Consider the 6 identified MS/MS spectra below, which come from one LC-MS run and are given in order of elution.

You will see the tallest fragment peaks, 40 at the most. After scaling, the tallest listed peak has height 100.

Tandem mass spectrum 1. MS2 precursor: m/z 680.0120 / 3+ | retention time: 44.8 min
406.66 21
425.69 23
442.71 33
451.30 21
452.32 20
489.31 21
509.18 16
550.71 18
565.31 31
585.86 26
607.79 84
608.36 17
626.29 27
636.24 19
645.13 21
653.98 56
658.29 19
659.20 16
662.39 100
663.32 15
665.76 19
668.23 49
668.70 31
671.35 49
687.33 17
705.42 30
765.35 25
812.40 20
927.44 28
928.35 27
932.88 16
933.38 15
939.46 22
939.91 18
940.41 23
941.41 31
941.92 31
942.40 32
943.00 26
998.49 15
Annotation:
mz,ion
489.31,y5
626.29,y6 +H
812.40,y8 +GE
406.66,y8^2
927.44,y9 +D
998.49,y10 +A
585.86,y12^2 +AT
705.42,b4
939.46,b6 +YA
608.36,y6-H2O
687.33,b4-H2O
Match: [TMTpro]-AEVTYATADGEHTAAAR 0.99
Chemical formula: C80[13C]7H137N23[15N]2O31; Precursor error: +2.6 ppm; Share of listed intensity explained: 22%; Order taken from the database: A1-T4, G10-E11, T13-R17

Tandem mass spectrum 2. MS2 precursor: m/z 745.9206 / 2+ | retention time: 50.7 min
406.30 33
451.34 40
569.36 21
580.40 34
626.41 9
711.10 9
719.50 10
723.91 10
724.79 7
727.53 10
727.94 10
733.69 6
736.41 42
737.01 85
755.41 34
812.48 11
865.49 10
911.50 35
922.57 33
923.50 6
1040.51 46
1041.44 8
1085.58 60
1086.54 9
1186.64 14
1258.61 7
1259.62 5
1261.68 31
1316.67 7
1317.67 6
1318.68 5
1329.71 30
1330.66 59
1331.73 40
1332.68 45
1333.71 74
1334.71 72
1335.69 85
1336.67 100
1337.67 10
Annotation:
mz,ion
451.34,y1 +K[TMTpro]
580.40,y2 +E
736.41,y4 +GV
865.49,y5 +E
922.57,y6 +G
1085.58,y7 +Y
406.30,b1 +[TMTpro]-T
569.36,b2 +Y
626.41,b3 +G
755.41,b4 +E
812.48,b5 +G
911.50,b6 +V
1040.51,b7 +E
719.50,y4-NH3
737.01,prec-H2O^2
923.50,y6+i
1041.44,b7+i
1086.54,y7+i
Match: [TMTpro]-TYGEGVEK[TMTpro] 0.99
Chemical formula: C54[13C]14H109N11[15N]4O21; Precursor error: -0.5 ppm; Share of listed intensity explained: 45%; Order taken from the database: none

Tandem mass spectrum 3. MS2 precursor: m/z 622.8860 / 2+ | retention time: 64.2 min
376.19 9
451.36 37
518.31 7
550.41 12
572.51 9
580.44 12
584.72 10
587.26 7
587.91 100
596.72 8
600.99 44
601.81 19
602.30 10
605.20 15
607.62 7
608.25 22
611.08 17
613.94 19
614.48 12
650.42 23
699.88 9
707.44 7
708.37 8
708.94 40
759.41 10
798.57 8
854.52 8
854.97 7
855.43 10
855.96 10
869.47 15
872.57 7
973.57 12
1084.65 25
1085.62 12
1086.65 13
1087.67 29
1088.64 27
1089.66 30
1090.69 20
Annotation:
mz,ion
798.57,y8
869.47,y9 +A
376.19,b1 +[TMTpro]-A
518.31,b3 +AA
759.41,b6 +LGA
872.57,b7 +I
973.57,b8 +T
854.52,b7-H2O
613.94,prec-H2O^2
Match: [TMTpro]-AAALGAITPR 0.90
Chemical formula: C49[13C]7H98N14[15N]2O15; Precursor error: +0.1 ppm; Share of listed intensity explained: 13%; Order taken from the database: L4-A6, P9-R10

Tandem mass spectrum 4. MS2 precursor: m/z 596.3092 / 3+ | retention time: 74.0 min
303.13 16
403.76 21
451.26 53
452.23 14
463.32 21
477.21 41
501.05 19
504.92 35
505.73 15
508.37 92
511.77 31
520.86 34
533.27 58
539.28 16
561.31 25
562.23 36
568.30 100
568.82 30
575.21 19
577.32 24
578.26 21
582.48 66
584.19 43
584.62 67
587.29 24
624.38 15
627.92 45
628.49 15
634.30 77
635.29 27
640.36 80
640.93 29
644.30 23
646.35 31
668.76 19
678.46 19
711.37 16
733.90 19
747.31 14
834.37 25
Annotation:
mz,ion
303.13,y2 +QR
533.27,y4 +DD
634.30,y5 +T
747.31,y6 +L
834.37,y7 +S
582.48,y10^2 +SLE
624.38,b3 +[TMTpro]-GYV
711.37,b4 +S
477.21,b6^2 +LE
520.86,b7^2 +S
577.32,b8^2 +L
627.92,b9^2 +T
511.77,b7-H2O^2
568.30,b8-H2O^2
733.90,b11-H2O^2
635.29,y5+i
Match: [TMTpro]-GYVSLESLTDDQR 0.99
Chemical formula: C70[13C]7H124N18[15N]2O28; Precursor error: -0.7 ppm; Share of listed intensity explained: 44%; Order taken from the database: G1-V3, L5-E6, Q12-R13

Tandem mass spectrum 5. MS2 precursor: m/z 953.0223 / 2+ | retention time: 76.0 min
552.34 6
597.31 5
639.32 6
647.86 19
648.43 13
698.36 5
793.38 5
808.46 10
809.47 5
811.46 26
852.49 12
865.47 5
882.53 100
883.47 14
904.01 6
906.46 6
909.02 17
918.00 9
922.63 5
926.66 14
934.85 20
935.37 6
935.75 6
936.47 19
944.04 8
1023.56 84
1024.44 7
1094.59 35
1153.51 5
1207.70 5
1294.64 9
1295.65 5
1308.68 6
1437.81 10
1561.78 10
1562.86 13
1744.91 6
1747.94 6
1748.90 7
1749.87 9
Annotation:
mz,ion
882.53,y9
1094.59,y11 +PD
1207.70,y12 +L
1308.68,y13 +T
1437.81,y14 +E
698.36,b3 +[TMTpro]-YET
811.46,b4 +L
1023.56,b6 +PD
865.47,y9-NH3
793.38,b4-H2O
944.04,prec-H2O^2
883.47,y9+i
1024.44,b6+i
Match: [TMTpro]-YETLPDPVAGVGQVR 0.90
Chemical formula: C79[13C]7H138N20[15N]2O26; Precursor error: -1.5 ppm; Share of listed intensity explained: 55%; Order taken from the database: P5-D6, P7-R15

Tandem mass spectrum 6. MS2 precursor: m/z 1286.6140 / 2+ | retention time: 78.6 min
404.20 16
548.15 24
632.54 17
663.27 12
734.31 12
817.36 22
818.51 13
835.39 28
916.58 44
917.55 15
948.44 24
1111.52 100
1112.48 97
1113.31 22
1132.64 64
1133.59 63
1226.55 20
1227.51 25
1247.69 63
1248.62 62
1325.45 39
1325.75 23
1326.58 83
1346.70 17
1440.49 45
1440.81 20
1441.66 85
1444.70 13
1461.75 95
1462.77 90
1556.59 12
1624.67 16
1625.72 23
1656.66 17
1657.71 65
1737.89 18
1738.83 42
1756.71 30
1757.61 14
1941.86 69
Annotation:
mz,ion
548.15,y4
663.27,y5 +D
734.31,y6 +A
835.39,y7 +T
948.44,y8 +L
1111.52,y9 +Y
1226.55,y10 +D
1325.45,y11 +V
1440.49,y12 +D
1656.66,y14 +TD
404.20,b1 +[TMTpro]-V
632.54,b3 +VE
916.58,b6 +GQV
1132.64,b8 +TD
1247.69,b9 +D
1346.70,b10 +V
1461.75,b11 +D
1737.89,b13 +YL
1444.70,b11-NH3
817.36,y7-H2O or b5
917.55,b6+i
1248.62,b9+i
1462.77,b11+i
Match: [TMTpro]-VVEGQVTDDVDYLTADEEDR 0.99
Chemical formula: C102[13C]7H171N25[15N]2O44; Precursor error: -0.6 ppm; Share of listed intensity explained: 55%; Order taken from the database: V2-E3, G4-V6, T7-D8, E17-R20

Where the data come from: Sample species: Streptomyces formicae. The sample: material: whole-cell biomass; medium: SFM agar; time: 5 days growth. For digestion, trypsin was used. Data were collected with CID fragmentation on Orbitrap Eclipse. Low-resolution MS/MS; allow 0.5 m/z on fragment masses.